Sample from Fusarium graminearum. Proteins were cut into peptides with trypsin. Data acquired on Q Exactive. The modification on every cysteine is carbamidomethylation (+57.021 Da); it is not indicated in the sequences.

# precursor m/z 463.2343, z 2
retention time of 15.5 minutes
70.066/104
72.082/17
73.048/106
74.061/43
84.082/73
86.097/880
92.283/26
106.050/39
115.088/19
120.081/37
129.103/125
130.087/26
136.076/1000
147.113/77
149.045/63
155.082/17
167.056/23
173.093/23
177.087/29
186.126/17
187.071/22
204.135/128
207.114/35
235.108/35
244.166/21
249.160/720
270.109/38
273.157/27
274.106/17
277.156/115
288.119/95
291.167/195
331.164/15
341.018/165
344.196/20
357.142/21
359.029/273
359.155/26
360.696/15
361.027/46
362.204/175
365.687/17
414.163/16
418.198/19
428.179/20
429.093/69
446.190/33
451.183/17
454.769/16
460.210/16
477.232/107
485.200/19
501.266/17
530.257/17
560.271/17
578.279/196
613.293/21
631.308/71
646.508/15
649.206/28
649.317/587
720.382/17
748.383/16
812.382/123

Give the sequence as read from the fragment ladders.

The precursor at m/z 463.2343 with charge 2+ has a neutral mass of 924.454 Da.

y fragments, read from the C-terminus, starting with one water and one proton (19.018):
y1 147.113: +128.095 = K
y2 204.135: +57.022 = G
y3 291.167: +87.032 = S
y4 362.204: +71.037 = A
y5 477.232: +115.028 = D
y6 578.279: +101.047 = T
y7 649.317: +71.038 = A
y8 812.382: +163.065 = Y
Subtracting the last y ion from MH+: 113.08 = L/I

LYATDASGK is the matched peptide, and its calculated mass is 924.455 Da. Telling L from I takes more than these masses.

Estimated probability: 99%
Annotation:
* 147.113 = y1 +K
* 204.135 = y2 +G
* 291.167 = y3 +S
* 362.204 = y4 +A
* 477.232 = y5 +D
* 578.279 = y6 +T
* 649.317 = y7 +A
* 812.382 = y8 +Y
* 277.156 = b2 +LY
* 129.103 = y1-18
* 130.087 = y1-17
* 186.126 = y2-18
* 273.157 = y3-18
* 344.196 = y4-18
* 173.093 = y4-17(2+)
* 460.210 = y5-17
* 560.271 = y6-18
* 631.308 = y7-18
* 249.160 = a2
* 187.071 = internal-DA
* 207.114 = internal-YA-28
* 235.108 = internal-YA
* 270.109 = internal-ATD-18
* 274.106 = internal-DAS
* 288.119 = internal-ATD
* 359.155 = internal-ATDA
* 451.183 = internal-YATD
* 74.061 = immonium T
* 84.082 = immonium K-17
* 86.097 = immonium L/I
* 136.076 = immonium Y